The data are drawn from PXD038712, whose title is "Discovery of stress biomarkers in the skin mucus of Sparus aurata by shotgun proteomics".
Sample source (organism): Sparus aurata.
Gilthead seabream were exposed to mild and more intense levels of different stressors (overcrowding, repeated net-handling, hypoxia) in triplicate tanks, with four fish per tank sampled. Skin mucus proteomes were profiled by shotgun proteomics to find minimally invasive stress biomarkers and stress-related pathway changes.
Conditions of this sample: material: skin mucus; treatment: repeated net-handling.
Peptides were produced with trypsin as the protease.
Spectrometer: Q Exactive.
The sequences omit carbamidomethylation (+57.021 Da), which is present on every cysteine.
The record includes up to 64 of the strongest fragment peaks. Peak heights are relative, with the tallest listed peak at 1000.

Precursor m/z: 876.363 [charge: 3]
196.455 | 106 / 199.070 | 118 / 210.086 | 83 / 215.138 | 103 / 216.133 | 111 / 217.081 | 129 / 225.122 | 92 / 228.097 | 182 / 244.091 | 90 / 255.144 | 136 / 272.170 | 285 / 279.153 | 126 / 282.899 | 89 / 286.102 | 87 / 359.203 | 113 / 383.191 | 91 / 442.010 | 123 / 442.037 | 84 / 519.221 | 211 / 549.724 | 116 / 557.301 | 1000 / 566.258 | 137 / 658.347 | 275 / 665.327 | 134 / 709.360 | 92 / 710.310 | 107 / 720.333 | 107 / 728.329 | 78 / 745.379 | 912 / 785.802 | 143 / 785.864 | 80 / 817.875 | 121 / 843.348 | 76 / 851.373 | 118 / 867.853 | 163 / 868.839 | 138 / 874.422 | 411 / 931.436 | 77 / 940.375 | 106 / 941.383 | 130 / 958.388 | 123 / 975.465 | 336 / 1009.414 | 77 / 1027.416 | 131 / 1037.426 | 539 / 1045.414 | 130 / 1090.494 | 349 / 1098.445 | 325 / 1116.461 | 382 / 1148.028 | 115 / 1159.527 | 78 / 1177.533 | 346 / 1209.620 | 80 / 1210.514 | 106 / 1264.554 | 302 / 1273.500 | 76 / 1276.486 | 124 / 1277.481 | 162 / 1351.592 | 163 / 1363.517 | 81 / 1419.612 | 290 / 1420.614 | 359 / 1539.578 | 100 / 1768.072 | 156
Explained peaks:
272.170: y2
359.203: y3
557.301: y5
279.153: y5++
658.347: y6
745.379: y7
874.422: y8
975.465: y9
1090.494: y10
1177.533: y11
1264.554: y12
1351.592: y13
728.329: b6
843.348: b7
958.388: b8
1045.414: b9
1116.461: b10
1276.486: b11
1363.517: b12
255.144: y2-NH3
1159.527: y11-H2O
941.383: y18-H2O++
225.122: b2-H2O
710.310: b6-H2O
940.375: b8-H2O
1027.416: b9-H2O
1098.445: b10-H2O
549.724: b10-H2O++
215.138: a2
199.070: internal-DT-H2O
217.081: internal-DT
383.191: internal-PTSP
1277.481: b11 iso1
Putative peptide: ELQYHGDDSACSSSDTESTPTSPR 99%
Calculated mass: 2626.0725 Da; Bonds covered: 16 of 23; Source protein: La ribonucleoprotein 6, translational regulator a (LARP6, A0A671XEV5); Protein positions: 519-542; Taxon: Sparus aurata; Precursor neutral mass: 2626.067 Da; Stretches of unproven order: E1-G6, P20-T21, P23-R24
Another precursor seems to contribute: ASSSSSEQQVSKPGEVPCDVCTGTK/3 at m/z 875.73, with y5 566.258, y6 665.327, y9 1037.426, y13 1419.612